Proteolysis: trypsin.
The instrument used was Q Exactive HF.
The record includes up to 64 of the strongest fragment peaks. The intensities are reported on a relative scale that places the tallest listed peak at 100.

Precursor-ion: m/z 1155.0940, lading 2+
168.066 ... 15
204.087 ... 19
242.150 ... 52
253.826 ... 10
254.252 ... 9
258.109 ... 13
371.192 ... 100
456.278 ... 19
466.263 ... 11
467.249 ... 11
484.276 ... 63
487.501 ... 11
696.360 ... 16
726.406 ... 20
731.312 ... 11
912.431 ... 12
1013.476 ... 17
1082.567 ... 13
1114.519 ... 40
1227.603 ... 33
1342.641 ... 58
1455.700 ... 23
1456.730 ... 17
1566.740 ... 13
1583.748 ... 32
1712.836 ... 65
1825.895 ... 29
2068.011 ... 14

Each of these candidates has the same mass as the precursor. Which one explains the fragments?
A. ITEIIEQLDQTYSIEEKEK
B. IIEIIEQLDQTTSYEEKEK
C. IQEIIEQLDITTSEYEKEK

Chosen: C (IQEIIEQLDITTSEYEKEK). How many b and y ions match? 0 for A, 3 for B and 16 for C.

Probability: 99%
Interpreted peaks: b3+ = 371.192; y14+ = 1712.836; b4+ = 484.276; y11+ = 1342.641; b2+ = 242.150; y9+ = 1114.519; y10+ = 1227.603; y13+ = 1583.748; y15+ = 1825.895; y12+ = 1455.700; b6+ = 726.406; a4+ = 456.278; y8+ = 1013.476; y5+ = 696.360; y17+ = 2068.011; int. QE = 258.109; y13-NH3+ = 1566.740; b9+ = 1082.567; y7+ = 912.431; b4-NH3+ = 467.249; b4-H2O+ = 466.263